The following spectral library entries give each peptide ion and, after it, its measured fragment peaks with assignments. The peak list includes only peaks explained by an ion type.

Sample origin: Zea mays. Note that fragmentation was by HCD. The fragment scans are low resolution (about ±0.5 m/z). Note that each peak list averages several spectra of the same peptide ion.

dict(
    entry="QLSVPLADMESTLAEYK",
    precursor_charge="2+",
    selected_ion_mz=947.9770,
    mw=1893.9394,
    mz_values=[136.1,147.2,214.2,224.2,225.2,242.2,293.2,310.3,311.3,329.3,400.3,410.3,439.3,510.4,623.5,724.5,734.6,811.5,827.5,939.2,940.6,941.6,1071.6,1072.6,1186.6,1187.6,1257.7,1258.7,1370.7,1449.8,1467.8,1468.8,1653.9,1654.9],
    intensity_values=[50,53,280,101,144,298,142,131,415,204,43,214,47,96,67,53,172,127,55,134,151,40,135,69,143,63,227,83,59,48,1000,520,102,56],
    ion=["Imm-Y","y1","a2","b2-H2O","b2-NH3","b2","y2-NH3","y2","b3-H2O","b3","a4","b4-H2O","y3","y4","y5","y6","y13(2+)","y7","y15(2+)","prec-H2O(2+)","y8","y8+i","y9","y9+i","y10","y10+i","y11","y11+i","y12","y13-H2O","y13","y13+i","y15","y15+i"]
)
Reliability: very strong

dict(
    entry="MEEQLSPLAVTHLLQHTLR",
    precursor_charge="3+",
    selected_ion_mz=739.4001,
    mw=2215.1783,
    mz_values=[500.5,526.4,560.1,609.7,645.1,654.5,701.8,750.2,767.6,768.5,793.8,841.3,850.3,880.6,881.6,969.7,978.8,1017.7,1018.6,1118.7,1119.7,1217.7,1218.8,1288.8,1289.8,1498.9],
    intensity_values=[116,152,180,114,248,185,93,1000,289,103,923,93,534,224,92,85,116,303,139,463,221,213,93,183,74,103],
    ion=["b9(2+) or y13(3+)","y4","y9(2+)","y10(2+)","y11(2+)","y5","y12(2+)","y13(2+)","y6","y6+i","y14(2+)","y15-H2O(2+)","y15(2+)","y7","y7+i","y17-H2O(2+)","y17(2+)","y8","y8+i","y9","y9+i","y10","y10+i","y11","y11+i","y13"]
)
Reliability: very strong

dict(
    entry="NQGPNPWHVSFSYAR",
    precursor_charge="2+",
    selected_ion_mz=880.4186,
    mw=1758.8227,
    mz_values=[380.1,591.2,625.4,730.4,777.3,829.4,830.4,931.4,966.4,967.4,1002.6,1152.5,1153.4,1231.5,1249.6,1250.6,1460.7,1517.7,1518.8],
    intensity_values=[82,47,479,926,89,694,198,123,874,292,44,222,116,47,1000,504,185,237,106],
    ion=["b4-NH3","b6-NH3","y10(2+)","y6","b7-NH3","y7","y7+i","b8","y8","y8+i","a9","y9","y9+i","y10-H2O","y10","y10+i","y12","y13","y13+i"]
)
Reliability: very strong